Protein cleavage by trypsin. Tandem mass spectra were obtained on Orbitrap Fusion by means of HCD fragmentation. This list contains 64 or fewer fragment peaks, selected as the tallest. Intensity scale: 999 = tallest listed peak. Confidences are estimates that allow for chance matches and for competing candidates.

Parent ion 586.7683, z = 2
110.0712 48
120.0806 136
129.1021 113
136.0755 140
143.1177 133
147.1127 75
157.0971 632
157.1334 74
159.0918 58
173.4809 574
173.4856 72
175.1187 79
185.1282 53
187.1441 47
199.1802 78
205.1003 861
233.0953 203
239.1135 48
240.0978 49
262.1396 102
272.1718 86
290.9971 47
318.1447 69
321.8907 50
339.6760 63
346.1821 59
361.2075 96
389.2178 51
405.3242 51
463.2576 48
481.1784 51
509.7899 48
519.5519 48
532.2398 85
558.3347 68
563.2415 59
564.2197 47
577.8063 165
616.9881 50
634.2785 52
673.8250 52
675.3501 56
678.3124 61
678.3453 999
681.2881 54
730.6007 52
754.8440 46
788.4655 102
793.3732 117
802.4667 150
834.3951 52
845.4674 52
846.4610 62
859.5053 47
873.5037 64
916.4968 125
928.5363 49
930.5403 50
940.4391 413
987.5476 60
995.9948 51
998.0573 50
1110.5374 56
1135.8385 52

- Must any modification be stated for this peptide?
  Modifications to report: none.

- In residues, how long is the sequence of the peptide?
  A total of 10 residues.

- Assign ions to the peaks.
  120.0806 imm F | 129.1021 y1-H2O | 136.0755 imm Y | 147.1127 y1 | 205.1003 a2 | 233.0953 b2 | 262.1396 y2 | 318.1447 internal PGY | 339.6760 y6++ | 361.2075 y3 | 532.2398 internal PGYVD | 678.3453 y6 | 793.3732 y7 | 940.4391 y8

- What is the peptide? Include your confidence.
  TMFDPGYVDK (confidence 99%)
Another precursor seems to contribute: QQAWTIVGGGR [z=2] - 175.1187 y1 | 346.1821 y4 | 558.3347 y6 | 845.4674 y8 | 916.4968 y9